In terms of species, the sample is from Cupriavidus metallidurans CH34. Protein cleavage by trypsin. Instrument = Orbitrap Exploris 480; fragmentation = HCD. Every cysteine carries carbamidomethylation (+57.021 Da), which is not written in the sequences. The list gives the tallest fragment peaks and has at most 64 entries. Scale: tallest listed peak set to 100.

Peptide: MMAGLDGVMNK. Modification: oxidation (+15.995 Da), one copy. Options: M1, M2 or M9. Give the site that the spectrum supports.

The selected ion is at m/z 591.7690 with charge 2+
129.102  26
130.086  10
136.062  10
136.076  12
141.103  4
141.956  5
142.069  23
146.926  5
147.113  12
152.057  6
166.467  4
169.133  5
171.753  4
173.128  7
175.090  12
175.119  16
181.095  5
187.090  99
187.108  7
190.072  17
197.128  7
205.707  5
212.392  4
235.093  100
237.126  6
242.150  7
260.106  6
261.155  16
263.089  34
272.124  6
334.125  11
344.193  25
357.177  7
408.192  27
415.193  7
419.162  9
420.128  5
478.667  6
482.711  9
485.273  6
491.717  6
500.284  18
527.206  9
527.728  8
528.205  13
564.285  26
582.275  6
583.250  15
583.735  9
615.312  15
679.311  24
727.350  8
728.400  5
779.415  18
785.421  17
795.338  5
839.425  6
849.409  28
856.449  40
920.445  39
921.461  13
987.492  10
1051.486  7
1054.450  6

Placement on M9 fits b2 at 263.089, y8 at 849.409 and y9 at 920.445; placement on M2 does not. Looking at b2 at 263.089, y8 at 849.409 and y9 at 920.445, the match is with M9, not with M1. Site: M9. Peptide: MMAGLDGVM(ox)NK.

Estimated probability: 99%
Fragment matches:
- 147.11: y1
- 261.16: y2
- 408.19: y3
- 564.29: y5
- 679.31: y6
- 849.41: y8
- 920.45: y9
- 1051.49: y10
- 263.09: b2
- 334.13: b3
- 129.10: y1-H2O
- 130.09: y1-NH3
- 344.19: y3-CH4SO
- 500.28: y5-CH4SO
- 615.31: y6-CH4SO
- 856.45: y9-CH4SO
- 987.49: y10-CH4SO
- 235.09: a2
- 583.25: precursor-NH3^2+
- 242.15: int. AGL
- 260.11: int. MAG
- 272.12: int. DGV
- 357.18: int. AGLD
- 419.16: int. DGVM(ox)